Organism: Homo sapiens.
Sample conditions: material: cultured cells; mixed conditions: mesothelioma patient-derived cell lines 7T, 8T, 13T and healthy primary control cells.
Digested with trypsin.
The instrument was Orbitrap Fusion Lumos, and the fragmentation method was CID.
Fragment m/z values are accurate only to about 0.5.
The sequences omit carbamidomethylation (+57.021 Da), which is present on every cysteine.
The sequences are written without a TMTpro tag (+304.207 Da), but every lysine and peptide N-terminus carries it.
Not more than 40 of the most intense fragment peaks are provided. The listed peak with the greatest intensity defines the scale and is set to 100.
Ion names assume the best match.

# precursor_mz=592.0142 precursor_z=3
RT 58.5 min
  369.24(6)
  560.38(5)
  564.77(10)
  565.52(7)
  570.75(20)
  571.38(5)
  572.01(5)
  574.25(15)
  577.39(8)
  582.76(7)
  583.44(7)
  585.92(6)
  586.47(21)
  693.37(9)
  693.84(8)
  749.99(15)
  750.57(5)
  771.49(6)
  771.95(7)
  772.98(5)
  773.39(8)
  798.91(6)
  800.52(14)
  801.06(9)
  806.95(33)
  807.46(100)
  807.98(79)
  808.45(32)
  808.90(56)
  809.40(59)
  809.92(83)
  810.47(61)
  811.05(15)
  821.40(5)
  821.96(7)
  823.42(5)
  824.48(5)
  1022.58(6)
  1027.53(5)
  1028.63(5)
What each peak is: 369.24 b1++ +K; 564.77 b4++ +NYN; 693.37 b6++ +WA; 749.99 b7++ +I; 800.52 b8++ +T
What it could be:
  KNYNWAITR - 0.90
Elemental formula: C69[13C]14H130N18[15N]4O20; Mass error: +1.4 ppm; Matched intensity: 7%; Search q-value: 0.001; Neutral mass: 1773.021 Da